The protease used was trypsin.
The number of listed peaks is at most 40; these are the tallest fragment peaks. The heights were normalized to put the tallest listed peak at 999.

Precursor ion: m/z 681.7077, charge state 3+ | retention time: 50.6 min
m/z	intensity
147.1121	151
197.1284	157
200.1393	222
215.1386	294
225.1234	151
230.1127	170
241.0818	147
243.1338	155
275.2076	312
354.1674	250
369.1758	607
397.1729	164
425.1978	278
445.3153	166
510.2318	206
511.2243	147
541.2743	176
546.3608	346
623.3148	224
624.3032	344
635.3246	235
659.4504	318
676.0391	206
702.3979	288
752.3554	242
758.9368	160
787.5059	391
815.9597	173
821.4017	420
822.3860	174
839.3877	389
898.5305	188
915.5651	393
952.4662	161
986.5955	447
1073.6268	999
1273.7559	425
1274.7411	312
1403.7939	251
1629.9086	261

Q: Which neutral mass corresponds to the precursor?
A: It comes to 2042.101 Da, via (m/z − 1.00728) × 3.

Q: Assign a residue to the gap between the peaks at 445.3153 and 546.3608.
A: It works out to 101.0455, which fits threonine (T) (residue mass 101.0477).

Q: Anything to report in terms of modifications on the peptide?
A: No, none to report.

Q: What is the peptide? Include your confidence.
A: QEGVNIESLSAQQLTAVKK (0.99)

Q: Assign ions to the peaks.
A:
147.11,y1
197.13,int(LT-H2O)
215.14,int(LT)
225.12,int(IE-H2O)
230.11,a2
241.08,b2-NH3
243.13,int(IE)
275.21,y2
397.17,b4-NH3
445.32,y4
510.23,b5-H2O
511.22,b5-NH3
546.36,y5
623.31,b6-H2O
624.30,b6-NH3
659.45,y6
676.04,p-NH3 3+
752.36,b7-H2O
787.51,y7
839.39,b8-H2O
898.53,y8-NH3
915.57,y8
952.47,b9-H2O
986.60,y9
1073.63,y10
1273.76,y12
1629.91,y15

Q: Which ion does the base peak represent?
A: Identity of m/z 1073.6268: y10 - the last 10 residues (SAQQLTAVKK), charge 1+.

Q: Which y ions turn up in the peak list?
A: y1, y2, y4, y5, y6, y7, y8, y9, y10, y12 and y15.

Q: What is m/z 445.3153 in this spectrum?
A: m/z 445.3153 is identified as y4, representing the last 4 residues (AVKK), charge 1+.